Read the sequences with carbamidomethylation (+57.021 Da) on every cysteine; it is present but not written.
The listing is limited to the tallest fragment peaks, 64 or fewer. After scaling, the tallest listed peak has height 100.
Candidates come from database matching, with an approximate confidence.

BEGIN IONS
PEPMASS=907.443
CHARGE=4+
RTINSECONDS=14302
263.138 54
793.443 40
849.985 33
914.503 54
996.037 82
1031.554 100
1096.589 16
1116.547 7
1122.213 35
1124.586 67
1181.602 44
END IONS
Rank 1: YVLDKGEDCGQNGEAYELSLADRWIISQLQR
Estimated confidence: 90%
Bond coverage: 8 of 30; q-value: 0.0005; Organism: Pseudomonas putida; Measured neutral mass: 3625.743 Da
Identified fragments: 263.14: b2; 793.44: y13++; 849.99: y14++; 914.50: y15++; 996.04: y16++; 1031.55: y17++; 1122.21: y29+++; 1124.59: y19++; 1181.60: y20++

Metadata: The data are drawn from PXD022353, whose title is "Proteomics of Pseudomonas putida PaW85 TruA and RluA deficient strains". The sample was prepared from Pseudomonas putida KT2440. Recorded for this sample: strain: PaW85 (KT2440 isogenic); material: whole cells; genotype: wild type; medium: M9 glucose + casamino acids; time: mid-log phase. The protein sample was treated with trypsin for digestion. Measured on LTQ Orbitrap XL.